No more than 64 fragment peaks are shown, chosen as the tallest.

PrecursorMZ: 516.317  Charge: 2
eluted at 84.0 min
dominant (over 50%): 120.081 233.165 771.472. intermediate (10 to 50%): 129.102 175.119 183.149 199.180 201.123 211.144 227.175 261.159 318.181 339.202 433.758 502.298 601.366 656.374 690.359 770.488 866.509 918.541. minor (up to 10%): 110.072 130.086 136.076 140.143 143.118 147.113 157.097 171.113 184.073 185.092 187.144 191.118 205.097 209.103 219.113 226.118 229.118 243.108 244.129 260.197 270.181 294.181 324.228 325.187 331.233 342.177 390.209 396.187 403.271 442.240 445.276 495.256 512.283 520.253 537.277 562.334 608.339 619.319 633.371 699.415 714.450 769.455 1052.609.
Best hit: LFGLVGNALK
Conf.: confident
Formula: C49H82N12O12 | Calculated mass: 1030.6175 Da | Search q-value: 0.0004 | Species: Phaffia rhodozyma | Residues whose order the peaks leave open: none
Annotation: Imm-F at 120.081 | y1-H2O at 129.102 | y1-NH3 at 130.086 | GL-CO internal at 143.118 | y1 at 147.113 | VG internal at 157.097 | GL internal at 171.113 | FG internal at 205.097 | a2 at 233.165 | GNA internal at 243.108 | y2 at 260.197 | b2 at 261.159 | GLV internal at 270.181 | b3 at 318.181 | y3 at 331.233 | VGNA internal at 342.177 | y4 at 445.276 | y5 at 502.298 | y6 at 601.366 | y7 at 714.450 | y8 at 771.472 | y9 at 918.541
Probably co-isolated: IILGVSVPLTLHASK/3 at m/z 516.66, with b2 at 227.175 | y4 at 442.240 | y6 at 656.374 | y7 at 769.455 | y8 at 866.509 | y10 at 1052.609

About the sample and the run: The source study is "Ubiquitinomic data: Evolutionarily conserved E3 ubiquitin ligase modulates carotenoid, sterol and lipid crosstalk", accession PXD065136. Material from Phaffia rhodozyma was analysed. Sample conditions: strain: CBS 6938; material: cells; time: 12 h culture; extract: K-ε-GG ubiquitin remnant peptide enrichment. Cleavage enzyme: trypsin. The instrument was Q Exactive HF-X, and the fragmentation method was HCD.